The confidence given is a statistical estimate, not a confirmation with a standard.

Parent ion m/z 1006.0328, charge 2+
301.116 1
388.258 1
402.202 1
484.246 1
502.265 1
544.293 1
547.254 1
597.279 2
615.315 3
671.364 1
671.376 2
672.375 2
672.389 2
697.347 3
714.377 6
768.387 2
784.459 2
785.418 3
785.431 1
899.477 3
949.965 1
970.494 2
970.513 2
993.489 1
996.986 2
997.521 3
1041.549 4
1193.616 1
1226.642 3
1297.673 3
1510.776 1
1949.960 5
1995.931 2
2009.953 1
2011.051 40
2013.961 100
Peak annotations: 388.258 = y4, 671.376 = y7, 784.459 = y8, 899.477 = y9, 970.513 = y10, 1226.642 = y13, 1297.673 = y14, 1510.776 = y16, 402.202 = b4, 615.315 = b6, 714.377 = b7, 785.418 = b8, 970.494 = b10, 1041.549 = b11, 484.246 = b5-NH3, 697.347 = b7-NH3, 768.387 = b8-NH3, 997.521 = parent-NH3^2, 2011.051 = parent
Top candidate: TSNVVNVAGQAADLPDAAVAK
Reliability: 99%
PTMs: none | Chemical formula: C85H143N25O31 | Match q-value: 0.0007 | Protein: Uncharacterized protein (A0A6M4B9K2) | Protein positions: 172-192

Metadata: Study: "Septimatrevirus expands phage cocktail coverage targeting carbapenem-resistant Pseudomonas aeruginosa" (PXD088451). Digestion of the proteins employed trypsin. MS/MS acquired on timsTOF HT.